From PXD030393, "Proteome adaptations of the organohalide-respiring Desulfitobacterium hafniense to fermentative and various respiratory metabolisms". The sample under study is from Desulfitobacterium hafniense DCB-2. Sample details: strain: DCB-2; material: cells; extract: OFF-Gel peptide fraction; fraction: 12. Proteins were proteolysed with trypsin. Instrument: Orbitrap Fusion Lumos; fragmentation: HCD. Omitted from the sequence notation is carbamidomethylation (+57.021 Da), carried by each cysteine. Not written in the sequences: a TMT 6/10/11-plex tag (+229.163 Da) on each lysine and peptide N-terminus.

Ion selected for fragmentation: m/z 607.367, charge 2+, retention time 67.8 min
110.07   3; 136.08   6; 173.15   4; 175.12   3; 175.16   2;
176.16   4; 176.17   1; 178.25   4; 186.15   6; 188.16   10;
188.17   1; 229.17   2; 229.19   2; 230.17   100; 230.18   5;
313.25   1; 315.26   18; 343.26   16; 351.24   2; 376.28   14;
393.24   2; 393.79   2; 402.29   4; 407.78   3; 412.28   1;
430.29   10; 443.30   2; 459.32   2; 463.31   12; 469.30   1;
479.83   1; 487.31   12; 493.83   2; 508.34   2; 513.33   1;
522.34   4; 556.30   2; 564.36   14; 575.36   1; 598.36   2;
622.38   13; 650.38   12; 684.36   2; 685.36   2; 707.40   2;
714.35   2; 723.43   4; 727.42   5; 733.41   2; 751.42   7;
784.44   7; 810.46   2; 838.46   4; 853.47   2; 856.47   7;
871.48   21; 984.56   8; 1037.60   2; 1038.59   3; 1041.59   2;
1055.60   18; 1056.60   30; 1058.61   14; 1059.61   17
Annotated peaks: 376.28 is y1 +K, 463.31 is y2 +S, 564.36 is y3 +T, 727.42 is y4 +Y, 784.44 is y5 +G, 871.48 is y6 +S, 343.26 is b1 +L, 430.29 is b2 +S, 487.31 is b3 +G, 650.38 is b4 +Y, 751.42 is b5 +T, 838.46 is b6 +S, 853.47 is y6-H2O, 412.28 is b2-H2O, 469.30 is b3-H2O, 733.41 is b5-H2O, 315.26 is a1, 402.29 is a2, 459.32 is a3, 622.38 is a4, 723.43 is a5, 810.46 is a6, 598.36 is precursor-H2O++, 136.08 is immonium Y, 230.17 is whole tag
Proposed peptide: LSGYTSK [0.99]
Cleavages seen: 6 of 6 | Termini: one end was not made by the enzyme | Order not shown by the fragments: none